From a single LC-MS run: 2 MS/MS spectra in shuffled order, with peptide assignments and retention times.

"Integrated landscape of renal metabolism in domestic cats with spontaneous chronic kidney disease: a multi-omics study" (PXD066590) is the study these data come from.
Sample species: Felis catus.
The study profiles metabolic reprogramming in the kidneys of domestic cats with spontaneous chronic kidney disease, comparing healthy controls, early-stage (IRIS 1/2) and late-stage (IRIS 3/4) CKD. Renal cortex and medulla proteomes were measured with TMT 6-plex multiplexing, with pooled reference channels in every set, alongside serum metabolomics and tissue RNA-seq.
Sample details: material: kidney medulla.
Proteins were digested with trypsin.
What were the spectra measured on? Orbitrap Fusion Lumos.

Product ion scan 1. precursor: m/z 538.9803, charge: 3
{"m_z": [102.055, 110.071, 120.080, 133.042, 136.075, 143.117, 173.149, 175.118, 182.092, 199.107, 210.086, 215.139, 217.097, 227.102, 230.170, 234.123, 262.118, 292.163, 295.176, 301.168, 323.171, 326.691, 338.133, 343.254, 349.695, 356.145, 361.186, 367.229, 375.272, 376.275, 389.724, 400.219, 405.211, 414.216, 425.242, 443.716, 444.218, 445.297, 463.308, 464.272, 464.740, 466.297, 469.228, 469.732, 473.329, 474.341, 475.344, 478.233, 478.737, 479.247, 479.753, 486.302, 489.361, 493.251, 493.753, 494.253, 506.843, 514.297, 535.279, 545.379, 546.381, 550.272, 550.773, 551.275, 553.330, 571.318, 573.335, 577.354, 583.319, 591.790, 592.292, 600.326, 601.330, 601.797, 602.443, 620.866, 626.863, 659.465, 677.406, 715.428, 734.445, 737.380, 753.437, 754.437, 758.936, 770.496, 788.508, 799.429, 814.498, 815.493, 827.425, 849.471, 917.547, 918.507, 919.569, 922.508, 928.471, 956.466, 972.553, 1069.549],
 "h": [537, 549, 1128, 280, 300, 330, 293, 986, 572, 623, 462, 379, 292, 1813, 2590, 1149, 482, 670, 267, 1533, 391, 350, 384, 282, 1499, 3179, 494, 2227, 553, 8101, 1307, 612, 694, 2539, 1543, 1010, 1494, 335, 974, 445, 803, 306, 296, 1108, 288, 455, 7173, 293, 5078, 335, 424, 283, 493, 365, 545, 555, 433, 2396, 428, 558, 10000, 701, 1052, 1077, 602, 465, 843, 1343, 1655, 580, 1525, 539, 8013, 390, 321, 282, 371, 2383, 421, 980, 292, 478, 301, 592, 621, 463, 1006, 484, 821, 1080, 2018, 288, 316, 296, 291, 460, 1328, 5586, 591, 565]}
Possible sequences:
1) (+229.16)-HFSPEEIAVK(+229.16) (prob. 99%)
Fragment ions: 102.06 is imm(E) | 110.07 is imm(H) | 120.08 is imm(F) | 199.11 is internal PE-CO | 227.10 is internal PE | 230.17 is whole tag | 292.16 is b(3)-H2O(2+) | 301.17 is b(3)(2+) | 338.13 is internal PEE-H2O | 349.70 is b(4)(2+) | 356.15 is internal PEE | 367.23 is b(1) | 376.28 is y(1) | 405.21 is b(5)-H2O(2+) | 414.22 is b(5)(2+) | 469.23 is internal PEEI | 469.73 is b(6)-H2O(2+) | 475.34 is y(2) | 478.74 is b(6)(2+) | 486.30 is a(2) | 514.30 is b(2) | 535.28 is b(7)(2+) | 546.38 is y(3) | 573.34 is a(3) | 583.32 is b(3)-H2O | 601.33 is b(3) | 659.47 is y(4) | 770.50 is y(5)-H2O | 788.51 is y(5) | 799.43 is a(5) | 827.43 is b(5) | 917.55 is y(6) | 928.47 is a(6) | 956.47 is b(6) | 1069.55 is b(7)
Retention time: 55.4 min

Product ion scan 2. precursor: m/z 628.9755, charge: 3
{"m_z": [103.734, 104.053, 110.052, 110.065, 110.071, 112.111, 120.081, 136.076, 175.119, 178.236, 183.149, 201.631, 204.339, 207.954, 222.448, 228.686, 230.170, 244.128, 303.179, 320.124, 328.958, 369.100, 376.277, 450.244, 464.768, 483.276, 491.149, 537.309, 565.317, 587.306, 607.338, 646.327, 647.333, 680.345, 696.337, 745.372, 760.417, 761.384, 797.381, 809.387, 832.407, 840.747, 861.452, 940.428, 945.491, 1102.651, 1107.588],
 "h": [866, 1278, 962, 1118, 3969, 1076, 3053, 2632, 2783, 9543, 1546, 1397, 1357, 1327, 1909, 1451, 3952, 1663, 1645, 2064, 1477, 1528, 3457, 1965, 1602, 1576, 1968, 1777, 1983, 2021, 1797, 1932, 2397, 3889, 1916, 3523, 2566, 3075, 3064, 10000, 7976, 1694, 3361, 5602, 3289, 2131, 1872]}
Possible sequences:
1) (+229.16)-TSFDEMLSGTHFQR (prob. 99%)
Fragment ions: 104.05 is imm(M) | 110.07 is imm(H) | 120.08 is imm(F) | 175.12 is y(1) | 230.17 is whole tag | 303.18 is y(2) | 450.24 is y(3) | 565.32 is b(3) | 587.31 is y(4) | 680.35 is b(4) | 745.37 is y(6) | 809.39 is b(5) | 832.41 is y(7) | 940.43 is b(6) | 945.49 is y(8)
Retention time: 95.9 min